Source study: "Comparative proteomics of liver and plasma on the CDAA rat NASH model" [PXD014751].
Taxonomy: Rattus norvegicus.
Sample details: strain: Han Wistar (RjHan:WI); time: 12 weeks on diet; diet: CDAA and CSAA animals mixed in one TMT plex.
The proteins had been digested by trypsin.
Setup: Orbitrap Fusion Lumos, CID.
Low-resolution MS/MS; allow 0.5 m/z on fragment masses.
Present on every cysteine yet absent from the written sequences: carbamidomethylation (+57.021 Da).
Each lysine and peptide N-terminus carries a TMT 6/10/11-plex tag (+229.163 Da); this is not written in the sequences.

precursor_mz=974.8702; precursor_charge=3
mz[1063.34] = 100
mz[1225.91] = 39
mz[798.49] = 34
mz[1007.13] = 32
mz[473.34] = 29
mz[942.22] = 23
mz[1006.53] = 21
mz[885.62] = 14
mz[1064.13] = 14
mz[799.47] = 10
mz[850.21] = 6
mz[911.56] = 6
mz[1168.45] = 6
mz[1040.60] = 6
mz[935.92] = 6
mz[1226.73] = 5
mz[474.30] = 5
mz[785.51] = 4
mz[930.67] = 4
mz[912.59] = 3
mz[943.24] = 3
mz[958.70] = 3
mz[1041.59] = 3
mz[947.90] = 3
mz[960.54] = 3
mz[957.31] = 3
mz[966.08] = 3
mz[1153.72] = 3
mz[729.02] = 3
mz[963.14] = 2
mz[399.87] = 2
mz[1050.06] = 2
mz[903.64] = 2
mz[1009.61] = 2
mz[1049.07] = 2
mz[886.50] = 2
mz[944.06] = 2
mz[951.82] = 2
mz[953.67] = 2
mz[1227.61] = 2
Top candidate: IREYFGQFGEIEAIELPIDPK (90%)
Modifications: only the fixed ones
Formula: C131[13C]8H214N28[15N]2O38
Calculated mass: 2921.5944 Da
Precursor mass error: -1.9 ppm
Matched intensity: 75%
Bond coverage: 8 of 20
Observed mass: 2921.589 Da
Residues whose order the peaks leave open: I1-E10, P17-D19, P20-K21
Peak identities: 1063.34: b16++, 1225.91: b19++, 798.49: y5+, 473.34: y2+, 942.22: b14++, 1006.53: b15++, 885.62: b13++, 799.47: y5+ iso1, 850.21: b12++, 911.56: y6+, 1040.60: y7+, 474.30: y2+ iso1, 785.51: b11++, 912.59: y6+ iso1, 1041.59: y7+ iso1, 1153.72: y8+, 729.02: b10++, 399.87: y5++